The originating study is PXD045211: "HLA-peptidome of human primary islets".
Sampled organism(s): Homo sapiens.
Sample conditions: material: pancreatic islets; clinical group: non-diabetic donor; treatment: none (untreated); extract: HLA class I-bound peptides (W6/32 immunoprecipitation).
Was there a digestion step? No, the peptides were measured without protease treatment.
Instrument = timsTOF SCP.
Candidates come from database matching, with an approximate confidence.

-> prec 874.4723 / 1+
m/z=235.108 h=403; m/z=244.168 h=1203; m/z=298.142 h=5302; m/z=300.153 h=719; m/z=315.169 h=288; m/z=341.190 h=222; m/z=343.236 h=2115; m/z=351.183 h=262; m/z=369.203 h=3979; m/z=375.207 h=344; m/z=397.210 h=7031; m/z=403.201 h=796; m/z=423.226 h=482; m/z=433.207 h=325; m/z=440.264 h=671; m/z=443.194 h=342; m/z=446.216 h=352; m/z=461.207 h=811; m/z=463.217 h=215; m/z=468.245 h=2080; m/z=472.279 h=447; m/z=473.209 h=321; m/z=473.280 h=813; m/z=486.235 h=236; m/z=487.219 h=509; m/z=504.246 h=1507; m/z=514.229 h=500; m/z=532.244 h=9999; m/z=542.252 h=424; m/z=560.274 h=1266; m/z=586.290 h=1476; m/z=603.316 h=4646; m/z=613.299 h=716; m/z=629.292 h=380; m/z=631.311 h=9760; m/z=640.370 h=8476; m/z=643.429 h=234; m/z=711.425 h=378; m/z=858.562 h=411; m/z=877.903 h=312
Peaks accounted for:
| m/z | ion |
|---|---|
| 244.168 | y_2 +PK |
| 343.236 | y_3 +V |
| 472.279 | y_4 +E |
| 640.370 | y_6 +PA |
| 235.108 | b_2 +YA |
| 403.201 | b_4 +PA |
| 532.244 | b_5 +E |
| 631.311 | b_6 +V |
| 514.229 | b_5-H2O |
| 613.299 | b_6-H2O |
| 375.207 | a_4 |
| 504.246 | a_5 |
| 603.316 | a_6 |
| 298.142 | PAE internal |
| 300.153 | AEV internal |
| 397.210 | PAEV internal |
Shortlist:
  YAPAEVPK (99%)
PTMs: none
Molecular formula: C41H63N9O12
Theoretical neutral mass: 873.4596 Da
Share of listed intensity explained: 76%
Precursor neutral mass: 873.465 Da